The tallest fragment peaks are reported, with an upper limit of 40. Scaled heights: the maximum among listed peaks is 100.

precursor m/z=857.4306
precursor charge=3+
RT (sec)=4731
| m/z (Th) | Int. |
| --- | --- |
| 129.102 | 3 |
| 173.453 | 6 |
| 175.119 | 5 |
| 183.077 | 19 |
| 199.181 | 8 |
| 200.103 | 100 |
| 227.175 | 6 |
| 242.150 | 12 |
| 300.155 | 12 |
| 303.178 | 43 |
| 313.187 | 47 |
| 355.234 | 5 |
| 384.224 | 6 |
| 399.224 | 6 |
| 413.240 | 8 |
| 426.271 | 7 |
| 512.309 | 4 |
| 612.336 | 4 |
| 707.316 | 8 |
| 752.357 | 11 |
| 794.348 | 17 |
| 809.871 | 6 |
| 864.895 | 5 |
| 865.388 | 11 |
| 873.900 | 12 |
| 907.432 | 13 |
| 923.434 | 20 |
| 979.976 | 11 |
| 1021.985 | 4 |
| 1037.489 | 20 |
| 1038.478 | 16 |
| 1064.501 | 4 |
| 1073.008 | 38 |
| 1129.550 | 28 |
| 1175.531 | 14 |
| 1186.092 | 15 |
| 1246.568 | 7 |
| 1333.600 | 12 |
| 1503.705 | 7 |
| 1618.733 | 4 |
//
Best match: AQIIADLVQDGLSAHMLSGTMDQR, probability 99%
PTMs: none; Molecular formula: C107H180N32O37S2; Calculated monoisotopic mass: 2569.2629 Da; Bonds covered: 18 of 23; Taxon: Sulfurospirillum multivorans; Precursor neutral mass: 2569.270 Da
Matched peaks: [(175.119, "y1"), (183.077, "b2-NH3"), (199.181, "internal-II-CO"), (200.103, "b2"), (227.175, "internal-II"), (242.150, "internal-QI"), (300.155, "internal-IAD"), (303.178, "y2"), (313.187, "b3"), (355.234, "internal-QII"), (399.224, "internal-ADLV"), (413.240, "internal-IIAD"), (426.271, "b4"), (612.336, "b6"), (707.316, "y6"), (752.357, "y14++"), (794.348, "y7"), (809.871, "y15++"), (864.895, "y16-H2O++"), (865.388, "y16-NH3++"), (873.900, "y16++"), (907.432, "y8"), (923.434, "y17++"), (979.976, "y18++"), (1037.489, "y19++"), (1038.478, "y9"), (1064.501, "y20-NH3++"), (1073.008, "y20++"), (1129.550, "y21++"), (1175.531, "y10"), (1186.092, "y22++"), (1246.568, "y11"), (1333.600, "y12"), (1503.705, "y14"), (1618.733, "y15")]

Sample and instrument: The study's record names Sulfurospirillum multivorans and Sulfurospirillum cavolei NBRC 109482. The sample: material: cells; extract: crude extract, short SDS gel cleanup. enzyme=trypsin. The instrument was Orbitrap Fusion, and the fragmentation method was HCD.